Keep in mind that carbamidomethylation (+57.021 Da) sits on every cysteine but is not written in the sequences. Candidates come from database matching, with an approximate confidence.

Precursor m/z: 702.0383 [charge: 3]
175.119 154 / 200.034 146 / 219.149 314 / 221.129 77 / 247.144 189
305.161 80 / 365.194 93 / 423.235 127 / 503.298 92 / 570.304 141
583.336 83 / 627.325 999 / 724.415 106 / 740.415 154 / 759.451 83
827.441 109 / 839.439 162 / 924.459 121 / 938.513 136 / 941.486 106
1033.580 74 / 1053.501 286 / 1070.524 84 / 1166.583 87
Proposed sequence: none found
Observed mass: 2103.093 Da

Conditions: The sample analysed here came from Rattus norvegicus. Sample conditions: method: nanoLC-MS/MS, data-dependent acquisition, label-free. Proteins were proteolysed with trypsin.